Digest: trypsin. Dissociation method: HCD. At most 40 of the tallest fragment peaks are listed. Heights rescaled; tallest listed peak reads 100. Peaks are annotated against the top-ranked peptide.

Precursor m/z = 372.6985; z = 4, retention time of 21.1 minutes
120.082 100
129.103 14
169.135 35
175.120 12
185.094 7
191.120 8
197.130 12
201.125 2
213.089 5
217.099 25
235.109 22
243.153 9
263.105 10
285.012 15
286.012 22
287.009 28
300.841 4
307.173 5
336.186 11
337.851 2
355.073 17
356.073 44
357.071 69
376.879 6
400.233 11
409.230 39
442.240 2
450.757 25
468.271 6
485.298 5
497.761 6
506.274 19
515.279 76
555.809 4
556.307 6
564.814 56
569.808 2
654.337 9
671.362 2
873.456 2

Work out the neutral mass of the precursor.
1486.765 Da = 4 × (m/z − 1.00728).

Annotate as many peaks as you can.
- 175.12: y1
- 485.30: y4
- 243.15: y4++
- 671.36: y6
- 336.19: y6++
- 400.23: y7++
- 450.76: y8++
- 300.84: y8+++
- 515.28: y9++
- 564.81: y10++
- 376.88: y10+++
- 409.23: y11+++
- 307.17: y11++++
- 263.11: b2
- 468.27: y4-NH3
- 654.34: y6-NH3
- 442.24: y8-NH3++
- 506.27: y9-H2O++
- 555.81: y10-H2O++
- 235.11: a2
- 169.14: internal PV-CO
- 185.09: internal DP-CO
- 197.13: internal PV
- 213.09: internal DP
- 120.08: immonium F

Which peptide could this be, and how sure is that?
FDPVETKGEGPRR, probability 99%